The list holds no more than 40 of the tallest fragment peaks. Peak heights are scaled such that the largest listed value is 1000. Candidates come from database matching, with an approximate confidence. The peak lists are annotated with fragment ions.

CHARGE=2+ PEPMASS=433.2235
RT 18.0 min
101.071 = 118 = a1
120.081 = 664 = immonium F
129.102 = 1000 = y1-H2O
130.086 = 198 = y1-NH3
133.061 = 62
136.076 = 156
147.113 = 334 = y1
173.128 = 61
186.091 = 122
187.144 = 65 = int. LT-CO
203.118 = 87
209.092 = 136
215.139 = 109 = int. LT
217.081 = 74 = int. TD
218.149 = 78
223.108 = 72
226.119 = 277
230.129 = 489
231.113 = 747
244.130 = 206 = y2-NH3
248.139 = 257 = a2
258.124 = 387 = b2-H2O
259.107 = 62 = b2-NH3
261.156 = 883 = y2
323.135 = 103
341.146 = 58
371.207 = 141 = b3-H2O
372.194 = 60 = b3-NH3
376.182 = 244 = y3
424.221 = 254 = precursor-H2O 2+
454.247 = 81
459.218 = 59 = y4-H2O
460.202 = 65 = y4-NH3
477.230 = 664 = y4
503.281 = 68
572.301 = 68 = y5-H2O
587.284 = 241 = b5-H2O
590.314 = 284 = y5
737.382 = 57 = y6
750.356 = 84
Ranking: {"QFLTDNK": 0.99}
Modifications: none
Chemical formula: C38H60N10O13
Precursor mass error: -1.9 ppm
Explained intensity: 71%
Backbone bonds with an ion: 6 of 6
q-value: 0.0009

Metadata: Proteins were cut into peptides with trypsin. Peptides were fragmented with HCD and the spectra were recorded on Q Exactive HF.